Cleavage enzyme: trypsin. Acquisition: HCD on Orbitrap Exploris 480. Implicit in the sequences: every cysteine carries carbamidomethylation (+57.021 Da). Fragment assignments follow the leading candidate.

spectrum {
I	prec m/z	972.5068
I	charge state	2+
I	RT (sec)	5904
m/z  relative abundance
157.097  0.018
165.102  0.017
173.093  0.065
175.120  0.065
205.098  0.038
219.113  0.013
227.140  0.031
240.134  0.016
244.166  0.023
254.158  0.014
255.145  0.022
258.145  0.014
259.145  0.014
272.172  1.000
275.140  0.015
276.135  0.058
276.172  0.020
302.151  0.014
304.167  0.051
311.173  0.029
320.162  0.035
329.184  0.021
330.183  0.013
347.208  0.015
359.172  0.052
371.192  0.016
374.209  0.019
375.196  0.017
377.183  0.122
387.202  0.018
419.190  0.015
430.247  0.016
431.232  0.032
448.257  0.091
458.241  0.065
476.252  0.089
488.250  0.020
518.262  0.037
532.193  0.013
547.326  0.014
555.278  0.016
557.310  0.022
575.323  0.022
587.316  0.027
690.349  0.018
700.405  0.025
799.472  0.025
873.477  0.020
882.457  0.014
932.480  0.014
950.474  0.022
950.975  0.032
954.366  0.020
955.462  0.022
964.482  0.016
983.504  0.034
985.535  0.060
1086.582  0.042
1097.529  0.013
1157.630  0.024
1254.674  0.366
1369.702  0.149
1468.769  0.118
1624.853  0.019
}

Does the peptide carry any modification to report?
No, none.

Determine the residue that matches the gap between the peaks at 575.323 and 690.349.
Difference 115.026, in line with aspartate (D) (residue mass 115.027).

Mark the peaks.
175.120 [y1] | 272.172 [y2] | 387.202 [y3] | 488.250 [y4] | 587.316 [y5] | 700.405 [y6] | 799.472 [y7] | 985.535 [y9] | 1086.582 [y10] | 1157.630 [y11] | 1254.674 [y12] | 1369.702 [y13] | 1468.769 [y14] | 1624.853 [y16] | 173.093 [b2] | 320.162 [b3] | 377.183 [b4] | 476.252 [b5] | 575.323 [b6] | 690.349 [b7] | 255.145 [y2-NH3] | 302.151 [b3-H2O] | 359.172 [b4-H2O] | 458.241 [b5-H2O] | 557.310 [b6-H2O] | 448.257 [a5] | 547.326 [a6] | 157.097 [internal GV] | 205.098 [internal FG] | 219.113 [internal AF] | 276.135 [internal AFG] | 304.167 [internal FGV] | 371.192 [internal GVVD] | 555.278 [internal PATGEV]

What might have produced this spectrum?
{"TAFGVVDPATGEVLVTDPR": "99%"}